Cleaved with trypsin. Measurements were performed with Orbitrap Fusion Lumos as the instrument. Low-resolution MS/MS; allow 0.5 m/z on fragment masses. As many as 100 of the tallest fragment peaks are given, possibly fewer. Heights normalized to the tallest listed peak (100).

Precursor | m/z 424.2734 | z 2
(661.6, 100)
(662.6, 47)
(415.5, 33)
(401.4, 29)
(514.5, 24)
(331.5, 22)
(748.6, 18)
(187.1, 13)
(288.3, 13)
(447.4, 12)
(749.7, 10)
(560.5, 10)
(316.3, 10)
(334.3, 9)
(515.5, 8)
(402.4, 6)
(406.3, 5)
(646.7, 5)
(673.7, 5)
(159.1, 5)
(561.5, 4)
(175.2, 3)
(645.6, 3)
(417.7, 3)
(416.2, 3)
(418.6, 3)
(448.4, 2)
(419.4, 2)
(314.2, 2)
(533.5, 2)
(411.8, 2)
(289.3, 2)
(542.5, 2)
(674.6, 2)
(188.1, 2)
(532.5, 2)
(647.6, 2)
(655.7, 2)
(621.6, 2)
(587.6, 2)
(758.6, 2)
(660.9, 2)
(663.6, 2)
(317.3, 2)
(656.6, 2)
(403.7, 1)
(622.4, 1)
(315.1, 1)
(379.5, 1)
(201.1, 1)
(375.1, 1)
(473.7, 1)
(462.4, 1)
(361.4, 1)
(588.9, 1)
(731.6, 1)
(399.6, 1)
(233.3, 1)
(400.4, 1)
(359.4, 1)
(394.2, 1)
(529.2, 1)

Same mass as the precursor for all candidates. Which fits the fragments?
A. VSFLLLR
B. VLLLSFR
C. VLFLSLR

Pick A, VSFLLLR. A count of matched b and y ions gives 13 for A, 4 for B and 7 for C.

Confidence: 99%
Marked peaks: y1 +R at 175.2 | y2 +L at 288.3 | y3 +L at 401.4 | y4 +L at 514.5 | y5 +F at 661.6 | y5++ at 331.5 | y6 +S at 748.6 | b2 +VS at 187.1 | b3 +F at 334.3 | b4 +L at 447.4 | b5 +L at 560.5 | b6 +L at 673.7 | b3-H2O at 316.3 | b5-H2O at 542.5 | a2 at 159.1 | a6 at 645.6 | p-H2O++ at 415.5 | y3 13C at 402.4 | b4 13C at 448.4 | y4 13C at 515.5 | b5 13C at 561.5 | y5 13C at 662.6 | b6 13C at 674.6 | y6 13C at 749.7